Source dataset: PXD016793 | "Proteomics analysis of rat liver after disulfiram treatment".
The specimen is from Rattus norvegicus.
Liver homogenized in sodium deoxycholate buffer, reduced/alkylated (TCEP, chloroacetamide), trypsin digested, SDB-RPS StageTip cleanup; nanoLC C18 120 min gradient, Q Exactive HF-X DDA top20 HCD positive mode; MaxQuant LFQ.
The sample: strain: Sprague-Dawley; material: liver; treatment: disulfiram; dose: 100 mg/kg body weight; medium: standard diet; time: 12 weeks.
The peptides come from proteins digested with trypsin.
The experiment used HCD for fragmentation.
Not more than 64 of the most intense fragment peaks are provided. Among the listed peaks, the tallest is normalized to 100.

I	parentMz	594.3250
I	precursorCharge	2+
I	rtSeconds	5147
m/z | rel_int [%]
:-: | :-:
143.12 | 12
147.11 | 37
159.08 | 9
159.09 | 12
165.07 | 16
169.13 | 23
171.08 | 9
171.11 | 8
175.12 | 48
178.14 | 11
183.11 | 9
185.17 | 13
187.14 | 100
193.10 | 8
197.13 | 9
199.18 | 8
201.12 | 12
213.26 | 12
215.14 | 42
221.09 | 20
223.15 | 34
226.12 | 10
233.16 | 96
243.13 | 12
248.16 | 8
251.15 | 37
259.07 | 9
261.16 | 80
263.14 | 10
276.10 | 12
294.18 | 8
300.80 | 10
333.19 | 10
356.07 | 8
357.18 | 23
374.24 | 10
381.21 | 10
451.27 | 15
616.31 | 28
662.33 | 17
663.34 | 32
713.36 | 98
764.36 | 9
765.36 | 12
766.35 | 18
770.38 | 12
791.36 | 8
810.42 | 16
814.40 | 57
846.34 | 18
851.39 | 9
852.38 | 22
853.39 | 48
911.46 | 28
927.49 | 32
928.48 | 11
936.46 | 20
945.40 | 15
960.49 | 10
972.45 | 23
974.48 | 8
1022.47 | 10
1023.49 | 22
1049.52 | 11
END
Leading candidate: LFITPPEGSAR, probability 99%
Modified residues: none | Elemental formula: C54H86N14O16 | Explained intensity: 34% | Backbone bonds with an ion: 6 of 10 | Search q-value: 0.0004 | Protein: Microtubule-associated protein 7 (Map7, A0ABK0L9L9) | Species: Rattus norvegicus | Measured neutral mass: 1186.635 Da | Order taken from the database: L1-F2, P6-G8, S9-A10
Identified fragments:
175.12 y1
333.19 y3
616.31 y6
713.36 y7
357.18 y7++
814.40 y8
927.49 y9
261.16 b2
374.24 b3
233.16 a2